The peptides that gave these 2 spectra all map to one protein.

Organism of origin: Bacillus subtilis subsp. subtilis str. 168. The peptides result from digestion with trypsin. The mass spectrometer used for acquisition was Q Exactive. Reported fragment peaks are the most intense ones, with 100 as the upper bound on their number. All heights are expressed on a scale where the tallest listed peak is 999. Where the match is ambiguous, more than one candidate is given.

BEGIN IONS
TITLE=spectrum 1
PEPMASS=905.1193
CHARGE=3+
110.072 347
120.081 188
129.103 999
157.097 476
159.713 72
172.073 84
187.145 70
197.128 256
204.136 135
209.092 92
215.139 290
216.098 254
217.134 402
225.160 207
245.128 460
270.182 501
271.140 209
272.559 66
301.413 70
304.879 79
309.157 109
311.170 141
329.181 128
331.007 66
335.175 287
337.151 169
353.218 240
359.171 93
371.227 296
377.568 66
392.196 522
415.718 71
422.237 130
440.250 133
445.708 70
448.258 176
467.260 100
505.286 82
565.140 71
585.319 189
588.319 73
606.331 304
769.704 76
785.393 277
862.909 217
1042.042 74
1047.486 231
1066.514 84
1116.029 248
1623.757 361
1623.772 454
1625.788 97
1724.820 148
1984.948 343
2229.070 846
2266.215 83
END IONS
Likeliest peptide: GVITNPFFLTPDHQVFDAEHLMGK, 99%
Marked peaks:
m/z 110.072: imm(H)
m/z 120.081: imm(F)
m/z 129.103: a2
m/z 157.097: b2
m/z 187.145: int(IT-CO)
m/z 197.128: int(IT-H2O)
m/z 204.136: y2
m/z 215.139: int(IT)
m/z 216.098: int(TN)
m/z 217.134: int(PF-CO)
m/z 245.128: int(PF)
m/z 270.182: b3
m/z 311.170: int(ITN-H2O)
m/z 329.181: int(ITN)
m/z 335.175: y3
m/z 353.218: b4-H2O
m/z 359.171: int(NPF)
m/z 371.227: b4
m/z 392.196: int(PFF)
m/z 448.258: y4
m/z 467.260: b5-H2O
m/z 585.319: y5
m/z 606.331: int(PFFLT)
m/z 785.393: y7
m/z 862.909: y15(2+)
m/z 1047.486: y9
m/z 1066.514: y18(2+)
m/z 1623.757: y14
m/z 1724.820: y15
m/z 1984.948: y17
m/z 2229.070: y19

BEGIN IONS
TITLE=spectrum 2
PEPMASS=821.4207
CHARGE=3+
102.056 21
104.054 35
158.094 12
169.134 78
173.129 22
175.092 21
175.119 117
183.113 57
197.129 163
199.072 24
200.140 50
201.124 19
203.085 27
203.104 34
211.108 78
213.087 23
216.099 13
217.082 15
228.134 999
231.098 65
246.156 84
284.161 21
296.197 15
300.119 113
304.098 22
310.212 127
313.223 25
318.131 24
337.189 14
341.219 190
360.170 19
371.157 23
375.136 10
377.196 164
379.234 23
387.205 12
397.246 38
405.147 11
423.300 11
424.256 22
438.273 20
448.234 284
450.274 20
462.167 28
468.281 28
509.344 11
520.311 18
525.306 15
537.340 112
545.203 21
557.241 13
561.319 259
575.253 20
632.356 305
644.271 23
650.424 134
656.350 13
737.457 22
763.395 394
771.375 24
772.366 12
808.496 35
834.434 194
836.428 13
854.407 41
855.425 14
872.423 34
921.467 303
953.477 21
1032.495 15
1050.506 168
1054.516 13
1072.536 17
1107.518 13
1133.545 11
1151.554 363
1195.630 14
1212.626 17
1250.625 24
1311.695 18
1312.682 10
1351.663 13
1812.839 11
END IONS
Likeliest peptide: LNIPVISAGMDTVTESAMAIAMAR, 99%
Marked peaks:
m/z 102.056: imm(E)
m/z 104.054: imm(M)
m/z 158.094: y1-NH3
m/z 169.134: int(PV-CO)
m/z 173.129: int(IS-CO)
m/z 175.092: int(AM-CO)
m/z 175.119: y1
m/z 183.113: int(IS-H2O)
m/z 197.129: int(PV)
m/z 199.072: int(DT-H2O)
m/z 200.140: a2
m/z 201.124: int(IS)
m/z 203.085: int(AM)
m/z 203.104: int(TE-CO)
m/z 211.108: b2-NH3
m/z 213.087: int(TE-H2O)
m/z 216.099: int(SAG)
m/z 217.082: int(DT)
m/z 228.134: b2
m/z 231.098: int(TE)
m/z 246.156: y2
m/z 300.119: int(TES-H2O)
m/z 304.098: int(GMD)
m/z 310.212: int(IPV)
m/z 313.223: a3
m/z 318.131: int(TES)
m/z 341.219: b3
m/z 360.170: y3-NH3
m/z 375.136: int(AGMD)
m/z 377.196: y3
m/z 387.205: int(AMAI)
m/z 397.246: int(PVIS)
m/z 405.147: int(GMDT)
m/z 423.300: int(IPVI)
m/z 424.256: int(NIPV)
m/z 438.273: b4
m/z 448.234: y4
m/z 468.281: int(PVISA)
m/z 509.344: a5
m/z 520.311: b5-NH3
m/z 525.306: int(PVISAG)
m/z 537.340: b5
m/z 561.319: y5
m/z 632.356: y6
m/z 650.424: b6
m/z 737.457: b7
m/z 763.395: y7
m/z 808.496: b8
m/z 834.434: y8
m/z 921.467: y9
m/z 1032.495: y10-H2O
m/z 1050.506: y10
m/z 1133.545: y11-H2O
m/z 1151.554: y11
m/z 1212.626: b12
m/z 1250.625: y12
m/z 1311.695: b13
m/z 1351.663: y13
m/z 1812.839: y18

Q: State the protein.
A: Inosine-5'-monophosphate dehydrogenase (guaB, P21879).

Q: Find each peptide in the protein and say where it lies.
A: LNIPVISAGMDTVTESAMAIAMAR (42-65), GVITNPFFLTPDHQVFDAEHLMGK (94-117).

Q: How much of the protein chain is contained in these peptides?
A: 48/488 residues (10%).